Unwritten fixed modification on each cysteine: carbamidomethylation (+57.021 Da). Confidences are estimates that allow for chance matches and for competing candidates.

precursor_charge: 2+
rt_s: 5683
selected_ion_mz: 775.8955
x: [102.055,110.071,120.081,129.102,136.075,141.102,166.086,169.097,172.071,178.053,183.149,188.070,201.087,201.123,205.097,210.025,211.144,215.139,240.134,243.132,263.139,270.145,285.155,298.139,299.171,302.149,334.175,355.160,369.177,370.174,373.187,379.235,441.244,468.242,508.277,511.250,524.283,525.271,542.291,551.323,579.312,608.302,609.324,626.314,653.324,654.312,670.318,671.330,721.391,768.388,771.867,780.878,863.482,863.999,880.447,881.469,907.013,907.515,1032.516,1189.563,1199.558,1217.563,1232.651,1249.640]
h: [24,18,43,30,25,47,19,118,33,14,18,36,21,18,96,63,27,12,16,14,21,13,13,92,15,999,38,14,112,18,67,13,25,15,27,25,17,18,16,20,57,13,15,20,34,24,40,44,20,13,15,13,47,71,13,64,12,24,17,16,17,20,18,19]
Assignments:
E immonium: 102.055
PA-CO internal: 141.102
PA internal: 169.097
PL-CO internal: 183.149
AE internal: 201.087
y1: 205.097
PL internal: 211.144
PAE internal: 298.139
LGQ internal: 299.171
y2: 302.149
PAEA internal: 369.177
y3: 373.187
PLPA internal: 379.235
b5: 441.244
PLPAE internal: 508.277
b6-H2O: 524.283
b6-NH3: 525.271
b6: 542.291
PLPAEA internal: 579.312
b7-H2O: 653.324
b7-NH3: 654.312
y6: 670.318
b7: 671.330
b8: 768.388
y8: 880.447
b9: 881.469
b13: 1249.640
Suggested sequence: AALGQTEPLPAEAPW
P(correct): 99%
Error: -0.8 ppm; Matched intensity: 71%; Source protein: Rho guanine nucleotide exchange factor 2 (ARHGEF2, Q92974); Protein positions: 861-875; Neutral mass: 1549.776 Da

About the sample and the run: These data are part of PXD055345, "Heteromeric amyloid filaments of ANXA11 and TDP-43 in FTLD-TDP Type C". The sample was taken from Homo sapiens. Recorded for this sample: material: prefrontal cortex, sarkosyl-insoluble filament extract; clinical group: FTLD-TDP type C; extract: sarkosyl-insoluble, chymotrypsin digest; fraction: 2. Proteolytic enzyme: chymotrypsin. Fragmentation by HCD; spectra measured on Q Exactive Plus.